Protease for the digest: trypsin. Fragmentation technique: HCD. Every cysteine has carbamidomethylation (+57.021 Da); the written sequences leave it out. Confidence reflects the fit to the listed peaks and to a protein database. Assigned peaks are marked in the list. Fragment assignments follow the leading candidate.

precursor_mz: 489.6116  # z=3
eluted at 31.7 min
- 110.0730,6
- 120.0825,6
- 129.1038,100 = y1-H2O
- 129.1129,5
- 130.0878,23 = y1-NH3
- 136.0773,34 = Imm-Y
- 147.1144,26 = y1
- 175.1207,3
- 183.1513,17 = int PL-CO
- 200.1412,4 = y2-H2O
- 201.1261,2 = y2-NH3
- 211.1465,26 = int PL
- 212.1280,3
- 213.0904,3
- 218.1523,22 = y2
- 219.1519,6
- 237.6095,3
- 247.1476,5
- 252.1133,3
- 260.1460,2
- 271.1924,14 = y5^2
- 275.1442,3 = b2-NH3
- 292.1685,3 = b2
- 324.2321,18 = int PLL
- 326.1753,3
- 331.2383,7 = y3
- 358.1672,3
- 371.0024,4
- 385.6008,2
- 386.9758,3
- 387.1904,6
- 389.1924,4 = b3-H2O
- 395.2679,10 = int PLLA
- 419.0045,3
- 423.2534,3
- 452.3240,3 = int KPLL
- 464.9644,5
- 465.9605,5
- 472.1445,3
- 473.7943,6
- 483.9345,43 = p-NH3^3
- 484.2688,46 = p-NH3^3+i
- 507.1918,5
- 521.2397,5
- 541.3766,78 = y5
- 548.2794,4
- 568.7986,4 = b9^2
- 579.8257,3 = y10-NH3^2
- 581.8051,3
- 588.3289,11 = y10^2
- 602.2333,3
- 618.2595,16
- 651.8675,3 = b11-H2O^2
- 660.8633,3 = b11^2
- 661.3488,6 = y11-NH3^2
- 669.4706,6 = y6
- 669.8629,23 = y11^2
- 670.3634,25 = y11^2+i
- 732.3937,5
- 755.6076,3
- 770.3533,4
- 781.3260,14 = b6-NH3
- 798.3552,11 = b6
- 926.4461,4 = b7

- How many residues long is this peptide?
  Number of residues: 12.

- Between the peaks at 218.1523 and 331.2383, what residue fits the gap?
  Measured gap 113.0860 versus residue mass 113.0841: a match to leucine or isoleucine (L/I).

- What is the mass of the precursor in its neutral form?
  (m/z − 1.00728) × 3 = 1465.813 Da.

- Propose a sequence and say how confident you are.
  KYN(+0.98)DIYKPLLAK, 0.85; else KYNDIYKPLLAK picked at isotope +1, 0.15
Either deamidation, or the instrument picked a heavier isotope.

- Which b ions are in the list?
  b2, b6, b7, b9 and b11.